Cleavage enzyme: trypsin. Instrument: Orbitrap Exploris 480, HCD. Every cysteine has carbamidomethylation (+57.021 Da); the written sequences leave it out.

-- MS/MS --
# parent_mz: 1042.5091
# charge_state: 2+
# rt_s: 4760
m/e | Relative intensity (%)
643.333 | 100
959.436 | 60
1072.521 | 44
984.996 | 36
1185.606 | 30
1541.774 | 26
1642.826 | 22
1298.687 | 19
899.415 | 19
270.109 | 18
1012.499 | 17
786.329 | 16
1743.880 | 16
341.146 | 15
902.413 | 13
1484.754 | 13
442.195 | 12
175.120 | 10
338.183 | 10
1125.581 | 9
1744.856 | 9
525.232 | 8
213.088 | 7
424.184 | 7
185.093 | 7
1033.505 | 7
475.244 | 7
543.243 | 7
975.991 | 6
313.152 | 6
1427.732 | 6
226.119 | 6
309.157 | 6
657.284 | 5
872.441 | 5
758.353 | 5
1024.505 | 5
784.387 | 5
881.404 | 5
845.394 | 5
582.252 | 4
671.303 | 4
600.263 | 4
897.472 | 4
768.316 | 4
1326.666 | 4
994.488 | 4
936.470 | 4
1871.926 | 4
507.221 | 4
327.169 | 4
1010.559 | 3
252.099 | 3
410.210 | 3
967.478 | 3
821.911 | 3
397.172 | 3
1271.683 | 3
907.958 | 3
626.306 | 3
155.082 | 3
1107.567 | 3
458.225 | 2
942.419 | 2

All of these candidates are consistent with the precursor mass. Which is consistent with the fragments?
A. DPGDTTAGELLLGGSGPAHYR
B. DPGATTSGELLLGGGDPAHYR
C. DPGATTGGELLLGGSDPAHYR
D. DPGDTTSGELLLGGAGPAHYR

Choice C, DPGATTGGELLLGGSDPAHYR.

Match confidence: very strong, 99%
Peak labels: y5 = 643.333 | y9 = 959.436 | y10 = 1072.521 | y20^2 = 984.996 | y11 = 1185.606 | y15 = 1541.774 | y16 = 1642.826 | y12 = 1298.687 | b10 = 899.415 | b3 = 270.109 | b11 = 1012.499 | b9 = 786.329 | y17 = 1743.880 | b4 = 341.146 | y8 = 902.413 | y14 = 1484.754 | b5 = 442.195 | y1 = 175.120 | y2 = 338.183 | b12 = 1125.581 | b6-H2O = 525.232 | b2 = 213.088 | b5-H2O = 424.184 | a2 = 185.093 | p-H2O^2 = 1033.505 | y3 = 475.244 | b6 = 543.243 | y20-H2O^2 = 975.991 | a4 = 313.152 | y13 = 1427.732 | int(PGA) = 226.119 | b8 = 657.284 | y17^2 = 872.441 | y6 = 758.353 | b10-H2O = 881.404 | y7 = 845.394 | b7-H2O = 582.252 | b7 = 600.263 | b9-H2O = 768.316 | b15 = 1326.666 | b11-H2O = 994.488 | y19^2 = 936.470 | y19 = 1871.926 | int(PGAT) = 327.169 | b3-H2O = 252.099 | y16^2 = 821.911 | y18^2 = 907.958 | y5-NH3 = 626.306 | int(PG) = 155.082 | b12-H2O = 1107.567